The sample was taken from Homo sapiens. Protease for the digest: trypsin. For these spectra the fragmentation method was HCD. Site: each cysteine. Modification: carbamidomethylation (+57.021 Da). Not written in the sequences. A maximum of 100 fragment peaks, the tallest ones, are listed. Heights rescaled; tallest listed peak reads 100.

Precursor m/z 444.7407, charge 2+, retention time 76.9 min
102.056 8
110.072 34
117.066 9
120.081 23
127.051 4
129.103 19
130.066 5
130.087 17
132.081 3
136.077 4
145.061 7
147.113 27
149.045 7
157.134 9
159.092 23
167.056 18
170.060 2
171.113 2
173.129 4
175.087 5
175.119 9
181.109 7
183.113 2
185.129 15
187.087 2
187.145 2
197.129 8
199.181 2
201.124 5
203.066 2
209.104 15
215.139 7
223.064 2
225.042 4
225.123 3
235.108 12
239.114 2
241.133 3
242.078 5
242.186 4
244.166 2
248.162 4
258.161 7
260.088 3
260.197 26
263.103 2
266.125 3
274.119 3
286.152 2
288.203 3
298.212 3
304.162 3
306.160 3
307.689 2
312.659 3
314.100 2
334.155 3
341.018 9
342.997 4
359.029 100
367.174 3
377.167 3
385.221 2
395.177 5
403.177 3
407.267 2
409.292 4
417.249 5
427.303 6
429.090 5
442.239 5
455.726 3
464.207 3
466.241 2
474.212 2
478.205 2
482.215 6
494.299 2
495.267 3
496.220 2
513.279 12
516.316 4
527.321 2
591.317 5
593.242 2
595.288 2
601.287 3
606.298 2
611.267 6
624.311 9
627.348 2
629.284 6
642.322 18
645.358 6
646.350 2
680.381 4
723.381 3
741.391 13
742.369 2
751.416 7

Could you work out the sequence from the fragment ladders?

The precursor appears at m/z 444.7407 with charge 2+; its neutral mass is 887.467 Da.

The y-ion series, read from the C-terminus, with a start of 19.018 (water plus a proton):
y1 147.113: +128.095 = K
y2 260.197: +113.084 = L/I
y3 407.267: +147.070 = F
y4 494.299: +87.032 = S
y5 680.381: +186.082 = W
y6 751.416: +71.035 = A
MH+ - last y ion: 137.06 = H

The b ions, taken from the N-terminus, build up from a proton (1.007):
b2 209.104: +208.097 = a gap, perhaps A + H
b4 482.215: +273.111 = a gap, perhaps C(+57.02) + L/I, or S + W
b5 629.284: +147.069 = F
b6 742.369: +113.085 = L/I
From the end of the b ladder to the whole peptide (MH+, less water): 128.09 = K

HAWSFLK matches; calculated mass 887.465 Da. Note that the steps do not separate L from I.

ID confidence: 0.99
Peak identities:
* 110.072 = immonium H
* 120.081 = immonium F
* 129.103 = y1-18
* 130.087 = y1-17
* 147.113 = y1
* 159.092 = immonium W
* 181.109 = a2
* 209.104 = b2
* 242.186 = y2-18
* 260.197 = y2
* 407.267 = y3
* 464.207 = b4-18
* 482.215 = b4
* 494.299 = y4
* 601.287 = a5
* 629.284 = b5
* 680.381 = y5
* 742.369 = b6
* 751.416 = y6